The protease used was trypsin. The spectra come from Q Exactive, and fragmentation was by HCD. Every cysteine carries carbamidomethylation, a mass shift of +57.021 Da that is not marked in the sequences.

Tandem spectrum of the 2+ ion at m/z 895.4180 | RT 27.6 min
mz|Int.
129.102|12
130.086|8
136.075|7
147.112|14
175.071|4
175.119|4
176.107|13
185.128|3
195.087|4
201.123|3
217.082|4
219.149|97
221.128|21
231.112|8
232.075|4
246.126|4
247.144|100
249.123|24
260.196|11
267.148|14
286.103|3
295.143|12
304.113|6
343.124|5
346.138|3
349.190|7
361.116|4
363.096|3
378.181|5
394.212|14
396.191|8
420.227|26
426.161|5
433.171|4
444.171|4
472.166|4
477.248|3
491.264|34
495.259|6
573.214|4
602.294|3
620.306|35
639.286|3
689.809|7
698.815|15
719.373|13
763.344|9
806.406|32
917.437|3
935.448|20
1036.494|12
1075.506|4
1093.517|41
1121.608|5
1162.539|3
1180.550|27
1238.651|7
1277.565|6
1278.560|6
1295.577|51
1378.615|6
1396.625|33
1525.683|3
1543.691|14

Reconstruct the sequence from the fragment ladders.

The 2+ precursor at m/z 895.4180 corresponds to a neutral mass of 1788.821 Da.

Reading from the C-terminal end, the y series starts at water plus a proton (19.018):
y1 147.112: +128.094 = K
y2 260.196: +113.084 = L/I
y3 420.227: +160.031 = C(+57.02)
y4 491.264: +71.037 = A
y5 620.306: +129.042 = E
y6 719.373: +99.067 = V
y7 806.406: +87.033 = S
y8 935.448: +129.042 = E
y9 1036.494: +101.046 = T
y10 1093.517: +57.023 = G
y11 1180.550: +87.033 = S
y12 1295.577: +115.027 = maybe D
y13 1396.625: +101.048 = T
y14 1543.691: +147.066 = F
Interval from the last y ion to the full peptide (MH+): 246.14 = a gap (could be F + V, in either order)

b-ion series, N-terminus onward, starting at 1.007 (a proton):
b2 247.144: +246.137 = a gap (could be F + V, in either order)
b3 394.212: +147.068 = F
b4 495.259: +101.047 = T

The steps fix (246.137 Da)FT(115.027 Da)SGTESVEACLK, where a mass stands for residues that they leave open. L = Leu or Ile.

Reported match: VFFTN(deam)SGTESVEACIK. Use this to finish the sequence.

246.137 = VF (calculated 246.137)
115.027 = N(deam) (calculated 115.027)
Whole peptide: calculated 1788.824 Da, measured 1788.821.

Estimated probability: 0.99
Ion assignments: 247.144 b2+; 219.149 a2+; 1295.577 y12+; 1093.517 y10+; 620.306 y5+; 491.264 y4+; 1396.625 y13+; 806.406 y7+; 1180.550 y11+; 420.227 y3+; 249.123 internal-FT; 221.128 internal-FT-CO; 935.448 y8+; 698.815 y13++; 267.148 internal-FF-CO; 147.112 y1+; 394.212 b3+; 1543.691 y14+; 719.373 y6+; 1036.494 y9+; 295.143 internal-FF; 129.102 y1-H2O+; 260.196 y2+; 763.344 y14-H2O++; 130.086 y1-NH3+; 231.112 internal-FT-H2O; 396.191 internal-FFT; 689.809 y13-H2O++; 1278.560 y12-NH3+; 1378.615 y13-H2O+; 304.113 internal-TN(deam)S; 1277.565 y12-H2O+; 495.259 b4+; 378.181 internal-FFT-H2O; 217.082 internal-TN(deam); 232.075 internal-AC; 361.116 internal-EAC; 1075.506 y10-H2O+; 639.286 y12-H2O++; 602.294 y5-H2O+; 477.248 b4-H2O+; 1525.683 y14-H2O+; 1162.539 y11-H2O+; 917.437 y8-H2O+; 286.103 internal-TN(deam)S-H2O